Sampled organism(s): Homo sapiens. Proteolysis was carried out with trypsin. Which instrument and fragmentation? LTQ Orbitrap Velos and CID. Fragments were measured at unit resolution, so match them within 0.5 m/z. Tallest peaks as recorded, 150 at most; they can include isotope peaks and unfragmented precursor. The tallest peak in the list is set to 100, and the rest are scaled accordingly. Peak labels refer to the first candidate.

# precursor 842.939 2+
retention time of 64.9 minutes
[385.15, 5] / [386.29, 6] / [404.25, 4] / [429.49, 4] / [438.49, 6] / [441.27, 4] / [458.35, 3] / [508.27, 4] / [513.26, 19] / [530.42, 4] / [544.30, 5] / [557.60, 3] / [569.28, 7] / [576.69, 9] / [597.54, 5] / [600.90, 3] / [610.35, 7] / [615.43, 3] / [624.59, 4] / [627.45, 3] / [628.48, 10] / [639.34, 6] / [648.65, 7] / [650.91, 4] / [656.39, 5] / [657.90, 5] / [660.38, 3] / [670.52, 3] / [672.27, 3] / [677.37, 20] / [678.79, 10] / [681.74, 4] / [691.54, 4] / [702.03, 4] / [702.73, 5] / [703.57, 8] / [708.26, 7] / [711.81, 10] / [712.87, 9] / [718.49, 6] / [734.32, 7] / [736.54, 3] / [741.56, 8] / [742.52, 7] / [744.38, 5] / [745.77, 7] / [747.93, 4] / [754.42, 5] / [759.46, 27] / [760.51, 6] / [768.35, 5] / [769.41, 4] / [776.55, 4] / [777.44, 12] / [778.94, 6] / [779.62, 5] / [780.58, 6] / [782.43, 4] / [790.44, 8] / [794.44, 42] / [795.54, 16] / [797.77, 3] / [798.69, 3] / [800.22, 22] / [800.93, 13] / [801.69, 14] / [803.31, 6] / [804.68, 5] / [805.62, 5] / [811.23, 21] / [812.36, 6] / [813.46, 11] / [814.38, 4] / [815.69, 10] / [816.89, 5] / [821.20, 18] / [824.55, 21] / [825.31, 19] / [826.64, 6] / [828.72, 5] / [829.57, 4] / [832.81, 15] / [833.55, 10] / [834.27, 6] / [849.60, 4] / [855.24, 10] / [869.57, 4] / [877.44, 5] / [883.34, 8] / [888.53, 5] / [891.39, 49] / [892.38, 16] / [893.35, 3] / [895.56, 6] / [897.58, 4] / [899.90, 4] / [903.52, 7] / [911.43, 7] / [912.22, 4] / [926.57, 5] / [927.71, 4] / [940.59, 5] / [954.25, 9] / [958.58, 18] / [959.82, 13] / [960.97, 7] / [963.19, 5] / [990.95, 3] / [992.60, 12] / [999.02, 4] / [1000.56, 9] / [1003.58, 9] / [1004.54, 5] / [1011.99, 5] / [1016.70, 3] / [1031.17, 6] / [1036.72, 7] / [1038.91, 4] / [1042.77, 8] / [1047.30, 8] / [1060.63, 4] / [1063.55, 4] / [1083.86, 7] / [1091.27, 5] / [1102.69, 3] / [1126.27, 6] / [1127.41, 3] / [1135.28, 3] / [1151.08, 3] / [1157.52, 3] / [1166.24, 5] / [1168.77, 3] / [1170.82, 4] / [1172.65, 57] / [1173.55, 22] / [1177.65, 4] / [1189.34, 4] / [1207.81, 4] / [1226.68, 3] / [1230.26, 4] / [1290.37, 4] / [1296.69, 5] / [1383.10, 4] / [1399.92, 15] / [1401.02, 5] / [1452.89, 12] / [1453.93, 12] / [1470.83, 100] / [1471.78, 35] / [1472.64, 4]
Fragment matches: 385.15 [y4], 790.44 [y7], 891.39 [y8], 1172.65 [y11], 513.26 [b5], 610.35 [b6], 794.44 [b8], 895.56 [b9], 1470.83 [b14], 776.55 [b8-18], 777.44 [b8-17], 1452.89 [b14-18], 1399.92 [y13 or b13], 795.54 [b8+i], 892.38 [y8+i], 1173.55 [y11+i], 1471.78 [b14+i]
First choice: VVSNLPAITM[+15.9949]EEVAPV
Confidence: firm
Runners-up: none
Intensity explained: 33%
Cleavages seen: 6 of 15
From protein: U3 small nucleolar ribonucleoprotein protein MPP10 (MPHOSPH10, O00566)
Residues: 526-541
Observed mass: 1683.863 Da
Peptide ends: one end was not made by the enzyme